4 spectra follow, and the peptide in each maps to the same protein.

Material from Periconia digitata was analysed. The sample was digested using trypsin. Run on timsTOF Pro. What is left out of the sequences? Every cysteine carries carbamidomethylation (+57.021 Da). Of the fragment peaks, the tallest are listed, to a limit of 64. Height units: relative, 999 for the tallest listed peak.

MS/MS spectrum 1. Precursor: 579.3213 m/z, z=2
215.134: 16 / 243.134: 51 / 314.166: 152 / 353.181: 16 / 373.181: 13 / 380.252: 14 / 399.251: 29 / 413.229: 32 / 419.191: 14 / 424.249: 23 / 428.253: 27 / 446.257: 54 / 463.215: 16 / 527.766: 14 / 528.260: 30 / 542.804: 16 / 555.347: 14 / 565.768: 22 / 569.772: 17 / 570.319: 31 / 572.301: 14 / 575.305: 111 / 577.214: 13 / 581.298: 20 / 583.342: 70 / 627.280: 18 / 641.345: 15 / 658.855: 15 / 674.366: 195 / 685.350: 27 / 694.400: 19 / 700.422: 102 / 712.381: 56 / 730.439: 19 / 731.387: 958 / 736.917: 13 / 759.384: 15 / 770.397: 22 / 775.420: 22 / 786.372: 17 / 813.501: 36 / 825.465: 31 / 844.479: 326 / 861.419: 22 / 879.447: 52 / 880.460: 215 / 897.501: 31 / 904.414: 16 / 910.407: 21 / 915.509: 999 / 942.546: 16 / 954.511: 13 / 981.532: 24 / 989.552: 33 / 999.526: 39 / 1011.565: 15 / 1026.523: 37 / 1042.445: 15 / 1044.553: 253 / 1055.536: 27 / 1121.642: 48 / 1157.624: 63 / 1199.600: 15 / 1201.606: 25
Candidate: LEALGVELEGK (secure)
Marked peaks: 215.134 [a2], 243.134 [b2], 314.166 [b3], 428.253 [y4-H2O], 446.257 [y4], 555.347 [a6], 570.319 [parent-H2O²⁺], 575.305 [y5], 583.342 [b6], 674.366 [y6], 712.381 [b7], 731.387 [y7], 825.465 [b8], 844.479 [y8], 897.501 [y9-H2O], 915.509 [y9], 954.511 [b9], 1026.523 [y10-H2O], 1044.553 [y10]

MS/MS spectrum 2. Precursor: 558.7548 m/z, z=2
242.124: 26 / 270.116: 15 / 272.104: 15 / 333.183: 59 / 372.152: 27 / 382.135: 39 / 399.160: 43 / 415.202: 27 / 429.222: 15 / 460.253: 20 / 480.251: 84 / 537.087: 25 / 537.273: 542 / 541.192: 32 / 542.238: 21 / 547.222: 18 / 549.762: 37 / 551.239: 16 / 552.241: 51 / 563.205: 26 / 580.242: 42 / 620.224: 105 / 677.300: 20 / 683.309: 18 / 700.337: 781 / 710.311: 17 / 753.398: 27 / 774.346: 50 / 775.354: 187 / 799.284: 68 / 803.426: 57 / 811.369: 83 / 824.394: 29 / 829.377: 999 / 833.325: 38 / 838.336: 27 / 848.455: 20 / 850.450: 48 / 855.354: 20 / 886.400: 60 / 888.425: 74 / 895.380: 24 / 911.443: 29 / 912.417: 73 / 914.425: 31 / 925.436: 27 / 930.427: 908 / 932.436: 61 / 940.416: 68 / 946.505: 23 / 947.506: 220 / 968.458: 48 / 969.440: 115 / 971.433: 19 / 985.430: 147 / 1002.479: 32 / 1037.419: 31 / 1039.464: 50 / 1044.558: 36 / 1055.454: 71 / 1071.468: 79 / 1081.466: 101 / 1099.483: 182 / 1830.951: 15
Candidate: WTEYGFASR (secure)
Marked peaks: 333.183 [y3], 399.160 [b3-H2O], 415.202 [y7²⁺], 480.251 [y4], 537.273 [y5], 552.241 [a4], 580.242 [b4], 683.309 [y6-NH3], 700.337 [y6], 811.369 [y7-H2O], 829.377 [y7], 855.354 [b7], 912.417 [y8-H2O], 930.427 [y8]

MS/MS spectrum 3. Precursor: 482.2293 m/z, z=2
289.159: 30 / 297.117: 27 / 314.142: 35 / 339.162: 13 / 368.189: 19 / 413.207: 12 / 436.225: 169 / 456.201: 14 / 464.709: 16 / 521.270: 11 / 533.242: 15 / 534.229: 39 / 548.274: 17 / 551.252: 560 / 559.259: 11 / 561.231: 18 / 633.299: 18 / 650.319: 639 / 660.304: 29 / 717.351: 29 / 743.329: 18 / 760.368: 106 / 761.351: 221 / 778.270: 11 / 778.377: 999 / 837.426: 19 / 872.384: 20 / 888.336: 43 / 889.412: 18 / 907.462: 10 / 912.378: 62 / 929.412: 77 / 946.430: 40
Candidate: GQQVDFNR (secure)
Marked peaks: 289.159 [y2], 297.117 [b3-NH3], 314.142 [b3], 413.207 [b4], 436.225 [y3], 533.242 [y4-H2O], 534.229 [y4-NH3], 551.252 [y4], 633.299 [y5-NH3], 650.319 [y5], 760.368 [y6-H2O], 761.351 [y6-NH3], 778.377 [y6], 889.412 [y7-NH3]

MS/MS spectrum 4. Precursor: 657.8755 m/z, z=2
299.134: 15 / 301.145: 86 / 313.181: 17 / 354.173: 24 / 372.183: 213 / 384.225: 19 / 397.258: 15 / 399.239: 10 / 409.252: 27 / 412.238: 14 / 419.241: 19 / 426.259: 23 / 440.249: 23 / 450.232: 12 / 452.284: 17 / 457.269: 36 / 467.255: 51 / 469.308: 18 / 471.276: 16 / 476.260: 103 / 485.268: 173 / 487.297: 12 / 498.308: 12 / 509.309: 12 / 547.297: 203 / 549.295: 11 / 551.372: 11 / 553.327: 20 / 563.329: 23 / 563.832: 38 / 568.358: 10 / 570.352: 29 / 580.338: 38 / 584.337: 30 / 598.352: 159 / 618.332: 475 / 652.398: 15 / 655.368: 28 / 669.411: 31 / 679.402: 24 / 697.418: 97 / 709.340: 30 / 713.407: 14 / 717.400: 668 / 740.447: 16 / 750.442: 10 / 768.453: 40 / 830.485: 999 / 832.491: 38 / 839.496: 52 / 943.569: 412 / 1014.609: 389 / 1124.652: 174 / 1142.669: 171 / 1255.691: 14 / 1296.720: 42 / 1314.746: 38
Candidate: TAQAILVAAGMLR (secure)
Marked peaks: 301.145 [b3], 354.173 [b4-H2O], 372.183 [b4], 419.241 [y3], 467.255 [b5-H2O], 476.260 [y4], 485.268 [b5], 547.297 [y5], 563.329 [y11-NH3²⁺], 570.352 [a6], 580.338 [b6-H2O], 598.352 [b6], 618.332 [y6], 679.402 [b7-H2O], 697.418 [b7], 717.400 [y7], 750.442 [b8-H2O], 768.453 [b8], 830.485 [y8], 839.496 [b9], 943.569 [y9], 1014.609 [y10], 1142.669 [y11], 1314.746 [parent]

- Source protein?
  Uncharacterized protein (PDIGIT_LOCUS12450, A0A9W4UQT6).

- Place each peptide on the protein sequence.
  WTEYGFASR (86-94), GQQVDFNR (163-170), LEALGVELEGK (171-181), TAQAILVAAGMLR (709-721).

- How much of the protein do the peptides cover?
  6% of the sequence (41 out of 722 residues).